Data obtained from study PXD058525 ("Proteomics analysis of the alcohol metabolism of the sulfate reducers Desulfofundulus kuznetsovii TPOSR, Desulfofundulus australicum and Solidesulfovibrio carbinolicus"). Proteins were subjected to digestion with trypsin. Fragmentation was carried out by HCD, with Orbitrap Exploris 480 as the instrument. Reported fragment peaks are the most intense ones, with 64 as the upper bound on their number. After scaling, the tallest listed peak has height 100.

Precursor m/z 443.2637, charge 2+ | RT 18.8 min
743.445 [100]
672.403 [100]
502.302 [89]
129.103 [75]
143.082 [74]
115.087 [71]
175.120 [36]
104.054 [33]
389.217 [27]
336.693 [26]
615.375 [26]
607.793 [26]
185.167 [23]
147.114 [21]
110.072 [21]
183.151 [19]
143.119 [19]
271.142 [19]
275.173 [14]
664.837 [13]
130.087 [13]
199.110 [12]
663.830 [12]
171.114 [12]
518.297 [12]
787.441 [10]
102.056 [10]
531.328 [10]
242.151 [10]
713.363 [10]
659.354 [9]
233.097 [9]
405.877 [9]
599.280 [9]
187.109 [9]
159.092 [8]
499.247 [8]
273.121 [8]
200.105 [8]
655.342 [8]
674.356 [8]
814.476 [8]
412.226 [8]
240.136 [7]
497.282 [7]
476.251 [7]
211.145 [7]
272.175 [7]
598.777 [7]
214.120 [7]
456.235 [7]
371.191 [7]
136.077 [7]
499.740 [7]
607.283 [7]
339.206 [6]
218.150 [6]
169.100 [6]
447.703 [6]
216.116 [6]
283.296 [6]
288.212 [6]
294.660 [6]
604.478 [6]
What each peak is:
175.120	y1 +R
389.217	y3 +VD
502.302	y4 +L
672.403	y6 +GI
743.445	y7 +A
814.476	y8 +A
143.082	b2 +AA
214.120	b3 +A
271.142	b4 +G
273.121	y2-NH3
115.087	a2
143.119	GI-CO internal
171.114	GI internal
200.105	AAG internal
242.151	AGI internal
Possible sequences:
1) AAAGILVDR [99%]
Modifications: none
Molecular formula: C38H68N12O12
Theoretical neutral mass: 884.5080 Da
Intensity explained: 49%
Precursor neutral mass: 884.513 Da